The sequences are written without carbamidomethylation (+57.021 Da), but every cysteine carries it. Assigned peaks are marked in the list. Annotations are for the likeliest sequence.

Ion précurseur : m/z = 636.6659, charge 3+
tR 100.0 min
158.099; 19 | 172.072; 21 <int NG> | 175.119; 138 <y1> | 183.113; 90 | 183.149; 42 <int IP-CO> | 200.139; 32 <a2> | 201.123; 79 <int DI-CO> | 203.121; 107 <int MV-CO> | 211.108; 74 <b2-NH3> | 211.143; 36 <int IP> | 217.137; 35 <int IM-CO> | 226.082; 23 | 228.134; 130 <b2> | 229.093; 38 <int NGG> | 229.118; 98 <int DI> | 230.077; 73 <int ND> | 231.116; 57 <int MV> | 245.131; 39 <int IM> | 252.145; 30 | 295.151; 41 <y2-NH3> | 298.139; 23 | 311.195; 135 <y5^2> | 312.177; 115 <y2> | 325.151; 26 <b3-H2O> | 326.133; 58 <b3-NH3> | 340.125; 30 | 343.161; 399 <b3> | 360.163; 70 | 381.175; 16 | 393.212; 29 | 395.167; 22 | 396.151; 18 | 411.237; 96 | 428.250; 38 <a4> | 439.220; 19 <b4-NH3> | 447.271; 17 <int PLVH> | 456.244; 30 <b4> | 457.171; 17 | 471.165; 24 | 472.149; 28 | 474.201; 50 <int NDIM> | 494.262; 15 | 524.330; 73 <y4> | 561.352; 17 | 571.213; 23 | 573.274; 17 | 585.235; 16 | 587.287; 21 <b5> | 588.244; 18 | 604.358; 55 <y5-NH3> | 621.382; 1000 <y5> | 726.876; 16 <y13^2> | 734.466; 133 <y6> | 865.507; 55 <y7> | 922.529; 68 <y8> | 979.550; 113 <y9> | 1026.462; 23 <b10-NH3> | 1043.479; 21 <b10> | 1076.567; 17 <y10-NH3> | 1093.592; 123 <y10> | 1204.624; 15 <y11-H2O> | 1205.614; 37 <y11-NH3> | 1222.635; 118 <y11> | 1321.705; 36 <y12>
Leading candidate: LNDIMVENGGMIPLVHR [99%]
Calculated monoisotopic mass: 1906.9757 Da | Share of listed intensity explained: 86% | Bond coverage: 14 of 16 | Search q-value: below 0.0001 | Protein: Peptide/opine/nickel uptake family ABC transporter, periplasmic substrate-binding protein (SPO2814, Q5LPN4) | Residues: 525-541 | Measured neutral mass: 1906.976 Da

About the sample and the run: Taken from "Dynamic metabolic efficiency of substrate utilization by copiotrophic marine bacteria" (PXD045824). Species in the dataset: Alteromonas macleodii and Ruegeria pomeroyi DSS-3. Conditions of this sample: strain: DSS-3; material: cells; medium: glucose + acetate. The peptides come from proteins digested with trypsin. The instrument used was Orbitrap Fusion.